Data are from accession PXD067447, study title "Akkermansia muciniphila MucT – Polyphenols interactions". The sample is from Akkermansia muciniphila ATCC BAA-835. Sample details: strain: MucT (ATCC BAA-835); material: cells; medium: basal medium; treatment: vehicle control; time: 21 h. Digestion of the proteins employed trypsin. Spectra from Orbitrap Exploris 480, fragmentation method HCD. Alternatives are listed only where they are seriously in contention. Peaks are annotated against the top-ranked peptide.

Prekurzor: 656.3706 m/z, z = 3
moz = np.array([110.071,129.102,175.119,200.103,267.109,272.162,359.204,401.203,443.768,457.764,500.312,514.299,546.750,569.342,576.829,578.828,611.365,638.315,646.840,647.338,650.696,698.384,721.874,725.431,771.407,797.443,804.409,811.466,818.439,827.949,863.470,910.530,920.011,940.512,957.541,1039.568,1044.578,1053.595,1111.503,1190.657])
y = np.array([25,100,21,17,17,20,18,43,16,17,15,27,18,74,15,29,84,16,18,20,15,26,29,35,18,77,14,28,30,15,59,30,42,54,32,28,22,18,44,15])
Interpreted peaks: 175.119 y1 +R, 569.342 y5, 698.384 y6 +E, 811.466 y7 +I, 940.512 y8 +E, 1053.595 y9 +I, 1190.657 y10 +H, 721.874 y12 2+ +HD, 771.407 y13 2+ +V, 827.949 y14 2+ +L, 863.470 y15 2+ +A, 920.011 y16 2+ +L, 457.764 b8 2+, 578.828 b10 2+ +IE, 650.696 precursor-NH3 3+, 110.071 H immonium
Call: KLALVHDHIEIEPSPIR
Match confidence: fairly high, 90%
Modifications: none; Explained intensity: 39%; Protein's organism: Akkermansia muciniphila; Residues the ladder does not order: H6-D7, P13-I16
Apparently also in the isolation window: SAIEIWPKNPR, charge 2, m/z 655.87; its peaks: 272.162 b3, 401.203 b4, 611.365 y5, 797.443 y6, 910.530 y7, 1039.568 y8